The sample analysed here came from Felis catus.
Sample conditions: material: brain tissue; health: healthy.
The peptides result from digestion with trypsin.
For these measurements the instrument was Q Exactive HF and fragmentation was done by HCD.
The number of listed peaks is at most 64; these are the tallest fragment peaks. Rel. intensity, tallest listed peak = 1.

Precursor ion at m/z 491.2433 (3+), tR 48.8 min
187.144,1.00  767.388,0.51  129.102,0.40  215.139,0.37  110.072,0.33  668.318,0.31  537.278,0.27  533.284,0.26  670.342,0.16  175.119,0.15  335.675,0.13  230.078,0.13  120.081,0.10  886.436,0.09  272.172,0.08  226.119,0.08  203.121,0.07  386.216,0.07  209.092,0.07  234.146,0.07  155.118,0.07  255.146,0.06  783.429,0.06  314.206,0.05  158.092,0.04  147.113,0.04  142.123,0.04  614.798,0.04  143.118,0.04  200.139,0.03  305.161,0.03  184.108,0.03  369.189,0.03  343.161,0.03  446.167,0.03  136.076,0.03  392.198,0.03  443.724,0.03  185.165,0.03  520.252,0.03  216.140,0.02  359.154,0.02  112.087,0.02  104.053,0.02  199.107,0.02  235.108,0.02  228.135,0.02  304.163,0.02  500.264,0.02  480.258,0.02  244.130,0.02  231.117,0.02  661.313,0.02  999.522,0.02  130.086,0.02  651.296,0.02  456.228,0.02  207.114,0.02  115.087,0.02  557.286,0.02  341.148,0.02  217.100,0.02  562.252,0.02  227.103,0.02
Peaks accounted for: 175.119 -> y1, 272.172 -> y2, 386.216 -> y3, 533.284 -> y4, 670.342 -> y5, 335.675 -> y5^2, 783.429 -> y6, 886.436 -> y7, 443.724 -> y7^2, 999.522 -> y8, 500.264 -> y8^2, 557.286 -> y9^2, 614.798 -> y10^2, 244.130 -> b2, 359.154 -> b3, 158.092 -> y1-NH3, 255.146 -> y2-NH3, 369.189 -> y3-NH3, 226.119 -> b2-H2O, 227.103 -> b2-NH3, 341.148 -> b3-H2O, 343.161 -> int. DNL, 110.072 -> immonium H, 112.087 -> immonium R-NH3, 120.081 -> immonium F
Best hit: DKDNLCLHFNPR [near certain, 98%]
Modifications: none
Calculated monoisotopic mass: 1470.7038 Da
Precursor mass error: +2.9 ppm
Share of listed intensity explained: 32%
Backbone bonds with an ion: 10 of 11
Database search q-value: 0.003
Source protein: Galectin (LGALS1, A0ABI8A295)
Position in protein: 103-114
Precursor neutral mass: 1470.708 Da
Residues the ladder does not order: D1-K2